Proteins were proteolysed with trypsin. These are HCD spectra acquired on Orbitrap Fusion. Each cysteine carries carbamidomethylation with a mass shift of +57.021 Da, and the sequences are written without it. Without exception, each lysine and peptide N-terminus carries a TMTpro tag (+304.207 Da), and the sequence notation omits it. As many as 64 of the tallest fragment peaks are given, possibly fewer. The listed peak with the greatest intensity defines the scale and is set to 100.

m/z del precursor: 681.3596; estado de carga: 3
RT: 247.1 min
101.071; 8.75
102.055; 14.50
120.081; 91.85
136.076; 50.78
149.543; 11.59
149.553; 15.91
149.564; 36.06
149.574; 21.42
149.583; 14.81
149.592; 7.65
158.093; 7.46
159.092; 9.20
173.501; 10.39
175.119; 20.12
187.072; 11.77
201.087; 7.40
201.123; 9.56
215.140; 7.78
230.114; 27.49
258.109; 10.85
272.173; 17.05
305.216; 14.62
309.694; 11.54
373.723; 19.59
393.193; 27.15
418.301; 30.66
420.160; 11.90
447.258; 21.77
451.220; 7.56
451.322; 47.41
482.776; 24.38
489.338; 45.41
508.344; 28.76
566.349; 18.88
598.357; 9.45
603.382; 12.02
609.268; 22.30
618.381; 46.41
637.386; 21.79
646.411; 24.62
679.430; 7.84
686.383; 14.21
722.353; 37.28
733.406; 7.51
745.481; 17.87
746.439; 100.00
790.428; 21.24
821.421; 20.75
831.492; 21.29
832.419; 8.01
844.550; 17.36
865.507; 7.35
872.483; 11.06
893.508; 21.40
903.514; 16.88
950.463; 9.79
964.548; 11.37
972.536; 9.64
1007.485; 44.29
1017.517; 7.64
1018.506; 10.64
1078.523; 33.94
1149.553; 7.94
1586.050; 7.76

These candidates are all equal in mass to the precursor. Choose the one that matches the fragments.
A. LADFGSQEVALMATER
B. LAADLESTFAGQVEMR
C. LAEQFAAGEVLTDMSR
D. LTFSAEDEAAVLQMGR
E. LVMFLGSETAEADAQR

C

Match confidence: 0.99
Peaks accounted for: immonium Q = 101.071, immonium E = 102.055, immonium F = 120.081, y1-NH3 = 158.093, y1 = 175.119, int(GE) = 187.072, int(AE) = 201.087, int(LT) = 215.140, int(EQ-CO) = 230.114, int(EQ) = 258.109, cleaved tag = 305.216, y3 = 393.193, b1 = 418.301, b2 = 489.338, y5 = 609.268, b3 = 618.381, y6 = 722.353, b4 = 746.439, y7 = 821.421, b5 = 893.508, y8 = 950.463, b6 = 964.548, y9 = 1007.485, y10 = 1078.523, y11 = 1149.553